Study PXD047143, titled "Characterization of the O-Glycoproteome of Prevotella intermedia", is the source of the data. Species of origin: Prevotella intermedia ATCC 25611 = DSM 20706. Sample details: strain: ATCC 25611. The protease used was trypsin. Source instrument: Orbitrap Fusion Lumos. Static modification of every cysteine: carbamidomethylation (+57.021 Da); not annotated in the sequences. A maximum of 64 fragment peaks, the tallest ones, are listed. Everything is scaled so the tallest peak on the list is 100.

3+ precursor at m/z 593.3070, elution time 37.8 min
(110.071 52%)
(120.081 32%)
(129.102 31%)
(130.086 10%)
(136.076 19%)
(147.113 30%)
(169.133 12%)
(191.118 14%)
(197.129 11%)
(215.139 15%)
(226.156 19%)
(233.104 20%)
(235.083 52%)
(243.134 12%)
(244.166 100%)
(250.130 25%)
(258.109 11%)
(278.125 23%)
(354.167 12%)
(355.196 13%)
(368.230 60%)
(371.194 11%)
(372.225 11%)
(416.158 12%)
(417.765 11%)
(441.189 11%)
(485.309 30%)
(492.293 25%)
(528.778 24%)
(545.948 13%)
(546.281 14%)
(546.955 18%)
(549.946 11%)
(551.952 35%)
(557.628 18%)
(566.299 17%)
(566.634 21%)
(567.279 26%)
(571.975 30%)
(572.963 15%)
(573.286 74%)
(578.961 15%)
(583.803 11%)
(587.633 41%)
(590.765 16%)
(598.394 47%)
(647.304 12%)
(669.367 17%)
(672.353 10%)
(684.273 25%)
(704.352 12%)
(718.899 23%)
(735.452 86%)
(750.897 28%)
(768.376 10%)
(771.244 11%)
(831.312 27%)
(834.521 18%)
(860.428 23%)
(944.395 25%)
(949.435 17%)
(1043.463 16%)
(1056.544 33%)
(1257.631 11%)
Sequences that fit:
1. [+26.0157]-NHYNEM[+15.9949]LVHLLQPK: medium, 80%
Observed mass: 1776.899 Da
Annotated peaks:
(110.071 52%) "Imm-H"
(120.081 32%) "?"
(129.102 31%) "y1-H2O"
(130.086 10%) "y1-NH3"
(136.076 19%) "Imm-Y"
(147.113 30%) "y1"
(169.133 12%) "?"
(191.118 14%) "?"
(197.129 11%) "?"
(215.139 15%) "?"
(226.156 19%) "y2-H2O"
(233.104 20%) "?"
(235.083 52%) "?"
(243.134 12%) "?"
(244.166 100%) "y2"
(250.130 25%) "a2"
(258.109 11%) "?"
(278.125 23%) "b2"
(354.167 12%) "?"
(355.196 13%) "y3-NH3"
(368.230 60%) "y6^2"
(371.194 11%) "?"
(372.225 11%) "y3"
(416.158 12%) "b6^2"
(417.765 11%) "y7^2"
(441.189 11%) "b3"
(485.309 30%) "y4"
(492.293 25%) "internal-HLLQ"
(528.778 24%) "?"
(545.948 13%) "?"
(546.281 14%) "?"
(546.955 18%) "?"
(549.946 11%) "?"
(551.952 35%) "?"
(557.628 18%) "?"
(566.299 17%) "?"
(566.634 21%) "?"
(567.279 26%) "?"
(571.975 30%) "prec-CH4SO^3"
(572.963 15%) "?"
(573.286 74%) "?"
(578.961 15%) "?"
(583.803 11%) "?"
(587.633 41%) "prec-NH3^3"
(590.765 16%) "b9^2"
(598.394 47%) "y5"
(647.304 12%) "b10^2"
(669.367 17%) "y11^2"
(672.353 10%) "?"
(684.273 25%) "b5"
(704.352 12%) "?"
(718.899 23%) "y12-CH4SO^2"
(735.452 86%) "y6"
(750.897 28%) "y12^2"
(768.376 10%) "?"
(771.244 11%) "?"
(831.312 27%) "b6"
(834.521 18%) "y7"
(860.428 23%) "?"
(944.395 25%) "b7"
(949.435 17%) "?"
(1043.463 16%) "b8"
(1056.544 33%) "?"
(1257.631 11%) "?"